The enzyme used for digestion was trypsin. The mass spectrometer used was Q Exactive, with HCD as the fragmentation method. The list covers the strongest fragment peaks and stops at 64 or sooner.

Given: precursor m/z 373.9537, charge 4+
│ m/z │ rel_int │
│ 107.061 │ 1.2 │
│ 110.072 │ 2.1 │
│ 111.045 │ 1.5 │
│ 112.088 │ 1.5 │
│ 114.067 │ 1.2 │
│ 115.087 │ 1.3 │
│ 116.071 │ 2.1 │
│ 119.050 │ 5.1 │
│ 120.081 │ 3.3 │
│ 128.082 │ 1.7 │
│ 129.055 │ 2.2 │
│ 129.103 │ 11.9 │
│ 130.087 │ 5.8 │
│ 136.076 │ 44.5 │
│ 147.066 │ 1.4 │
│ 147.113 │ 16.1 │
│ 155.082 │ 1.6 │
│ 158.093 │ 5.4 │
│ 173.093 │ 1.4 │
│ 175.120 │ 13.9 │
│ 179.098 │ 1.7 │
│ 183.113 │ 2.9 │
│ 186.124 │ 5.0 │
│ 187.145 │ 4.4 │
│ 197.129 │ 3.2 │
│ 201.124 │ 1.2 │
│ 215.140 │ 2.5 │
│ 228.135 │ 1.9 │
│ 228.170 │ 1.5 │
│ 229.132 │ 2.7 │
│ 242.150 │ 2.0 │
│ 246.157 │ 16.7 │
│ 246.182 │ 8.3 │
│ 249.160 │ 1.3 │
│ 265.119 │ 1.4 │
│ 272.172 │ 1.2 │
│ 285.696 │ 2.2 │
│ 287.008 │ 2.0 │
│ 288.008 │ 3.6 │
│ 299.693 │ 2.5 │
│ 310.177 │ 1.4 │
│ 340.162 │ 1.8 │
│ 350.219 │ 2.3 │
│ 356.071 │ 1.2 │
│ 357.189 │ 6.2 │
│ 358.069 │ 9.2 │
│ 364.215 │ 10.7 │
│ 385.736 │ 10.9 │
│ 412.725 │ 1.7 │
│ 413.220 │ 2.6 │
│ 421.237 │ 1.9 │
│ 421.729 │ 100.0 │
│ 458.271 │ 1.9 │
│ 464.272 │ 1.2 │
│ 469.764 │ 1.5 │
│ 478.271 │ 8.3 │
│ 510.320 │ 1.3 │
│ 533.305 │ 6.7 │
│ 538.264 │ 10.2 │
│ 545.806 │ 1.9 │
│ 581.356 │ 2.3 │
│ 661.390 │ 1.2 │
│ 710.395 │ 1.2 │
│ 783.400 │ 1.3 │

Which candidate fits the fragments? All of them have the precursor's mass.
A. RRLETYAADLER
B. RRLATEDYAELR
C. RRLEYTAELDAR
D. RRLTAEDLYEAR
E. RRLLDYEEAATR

Answer D: RRLTAEDLYEAR.

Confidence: 99%
Assigned peaks:
imm(R-NH3)	112.088
imm(Y)	136.076
int. TA-H2O	155.082
y1-NH3	158.093
int. TA	173.093
y1	175.120
y3-H2O(2+)	179.098
int. LT-CO	187.145
int. LT-H2O	197.129
int. LT	215.140
y2-NH3	229.132
y2	246.157
b5(2+)	299.693
y3-H2O	357.189
b6(2+)	364.215
b7-H2O(2+)	412.725
b7-NH3(2+)	413.220
b7(2+)	421.729
b8(2+)	478.271
b4-NH3	510.320
y4	538.264
b5-NH3	581.356
b6-NH3	710.395